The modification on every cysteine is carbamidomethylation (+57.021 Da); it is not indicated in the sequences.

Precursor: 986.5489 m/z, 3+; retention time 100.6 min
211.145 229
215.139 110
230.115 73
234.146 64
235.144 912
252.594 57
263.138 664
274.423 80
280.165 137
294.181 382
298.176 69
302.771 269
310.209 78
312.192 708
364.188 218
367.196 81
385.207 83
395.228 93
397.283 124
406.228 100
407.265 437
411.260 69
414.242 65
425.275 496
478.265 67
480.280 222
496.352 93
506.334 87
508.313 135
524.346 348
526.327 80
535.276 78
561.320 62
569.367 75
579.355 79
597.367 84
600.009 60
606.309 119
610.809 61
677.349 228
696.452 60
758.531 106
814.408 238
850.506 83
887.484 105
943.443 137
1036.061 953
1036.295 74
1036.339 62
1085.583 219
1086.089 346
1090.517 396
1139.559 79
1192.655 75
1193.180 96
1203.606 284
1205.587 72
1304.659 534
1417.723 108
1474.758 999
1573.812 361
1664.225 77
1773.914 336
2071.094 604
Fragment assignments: [(234.146, "y2"), (406.228, "y4"), (535.276, "y5"), (606.309, "y6"), (677.349, "y7"), (814.408, "y8"), (943.443, "y9"), (1090.517, "y10"), (1203.606, "y11"), (1304.659, "y12"), (1417.723, "y13"), (1474.758, "y14"), (1573.812, "y15"), (1773.914, "y17"), (887.484, "y17^2"), (2071.094, "y20"), (1036.061, "y20^2"), (1085.583, "y21^2"), (1192.655, "y23^2"), (263.138, "b2"), (364.188, "b3"), (235.144, "a2"), (211.145, "int. PL"), (215.139, "int. LT"), (280.165, "int. VTP-H2O"), (294.181, "int. TPL-H2O"), (298.176, "int. VTP"), (312.192, "int. TPL"), (385.207, "int. PTVS"), (411.260, "int. VTPL"), (425.275, "int. PLTI"), (524.346, "int. PLTIV"), (1086.089, "y21^2 iso1")]
Assignment: YVTPLTIVPTVSLVGLTLFEHAAETASK (prob. 99%)
Theoretical neutral mass: 2956.6161 Da
Error: +3.0 ppm
Backbone bonds with an ion: 19 of 27
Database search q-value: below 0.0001
Precursor neutral mass: 2956.625 Da

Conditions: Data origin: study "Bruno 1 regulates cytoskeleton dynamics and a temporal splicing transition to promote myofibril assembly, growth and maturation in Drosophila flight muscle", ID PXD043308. The analysed material came from Drosophila melanogaster. The sample: material: flight muscle. The protease here was trypsin. The instrument was Q Exactive HF, and the fragmentation method was HCD.